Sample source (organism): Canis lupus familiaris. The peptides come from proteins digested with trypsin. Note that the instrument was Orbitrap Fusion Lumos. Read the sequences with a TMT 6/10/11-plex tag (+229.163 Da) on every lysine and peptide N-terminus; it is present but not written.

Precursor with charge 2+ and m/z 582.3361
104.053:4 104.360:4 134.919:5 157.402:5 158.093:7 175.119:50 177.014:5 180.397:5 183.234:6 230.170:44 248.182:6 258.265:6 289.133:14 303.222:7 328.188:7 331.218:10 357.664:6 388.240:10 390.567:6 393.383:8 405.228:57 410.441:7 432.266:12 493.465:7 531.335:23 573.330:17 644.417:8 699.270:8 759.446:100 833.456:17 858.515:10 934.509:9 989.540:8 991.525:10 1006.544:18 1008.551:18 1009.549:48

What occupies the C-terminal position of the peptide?
Arginine, symbol R.

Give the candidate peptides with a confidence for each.
TTVLDVMR
Confidence in the match: 99%
Could also be: -

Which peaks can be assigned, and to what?
y1 +R	175.119
y3 +VM	405.228
y7	833.456
b1 +T	331.218
b2 +T	432.266
b3 +V	531.335
b4 +L	644.417
b5 +D	759.446
b6 +V	858.515
y1-NH3	158.093
y2-NH3	289.133
a1	303.222
parent-H2O²⁺	573.330
int. VLD	328.188
Imm-M	104.053
whole tag	230.170

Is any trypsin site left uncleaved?
None present.

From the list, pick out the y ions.
y1, y3 and y7.

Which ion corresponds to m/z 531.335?
m/z 531.335 is identified as b3, representing the first 3 residues (TTV), charge 1+.

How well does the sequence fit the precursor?
The theoretical m/z is 582.3364, which gives an error of -0.5 ppm.